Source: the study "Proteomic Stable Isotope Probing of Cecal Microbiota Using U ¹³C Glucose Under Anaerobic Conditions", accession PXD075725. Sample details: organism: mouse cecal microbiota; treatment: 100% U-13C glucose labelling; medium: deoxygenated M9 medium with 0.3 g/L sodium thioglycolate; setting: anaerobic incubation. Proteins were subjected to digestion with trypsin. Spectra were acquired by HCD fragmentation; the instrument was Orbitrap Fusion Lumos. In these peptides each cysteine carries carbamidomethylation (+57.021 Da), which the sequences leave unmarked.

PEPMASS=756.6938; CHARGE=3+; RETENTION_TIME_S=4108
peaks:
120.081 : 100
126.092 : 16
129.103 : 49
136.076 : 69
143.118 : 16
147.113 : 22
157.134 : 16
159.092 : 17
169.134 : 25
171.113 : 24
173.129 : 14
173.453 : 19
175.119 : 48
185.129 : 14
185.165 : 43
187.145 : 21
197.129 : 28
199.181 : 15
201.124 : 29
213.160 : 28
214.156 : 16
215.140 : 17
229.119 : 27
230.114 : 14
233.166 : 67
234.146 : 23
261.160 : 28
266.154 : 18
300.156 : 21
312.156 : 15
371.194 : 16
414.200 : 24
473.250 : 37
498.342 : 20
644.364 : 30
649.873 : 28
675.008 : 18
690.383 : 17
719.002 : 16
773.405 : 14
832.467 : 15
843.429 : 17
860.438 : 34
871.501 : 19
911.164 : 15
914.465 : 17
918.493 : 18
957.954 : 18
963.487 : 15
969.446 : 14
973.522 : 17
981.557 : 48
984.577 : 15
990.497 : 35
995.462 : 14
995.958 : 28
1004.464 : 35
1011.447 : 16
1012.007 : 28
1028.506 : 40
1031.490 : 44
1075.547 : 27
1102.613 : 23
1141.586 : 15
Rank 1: LFADEVDFDRDWLDEARR
Conf.: 0.90
Lower-ranked matches: none close
Elemental formula: C100H146N28O33
Mass error: -0.5 ppm
Precursor neutral mass: 2267.060 Da
Order not fixed by the main ion series: A3-D11, W12-D14, E15-R17
Fragment assignments:
120.081  immonium F
159.092  immonium W
175.119  y1
233.166  a2
261.160  b2
266.154  y4++
473.250  y7++
719.002  y17+++
995.462  y16-H2O++
995.958  y16-NH3++
1004.464  y16++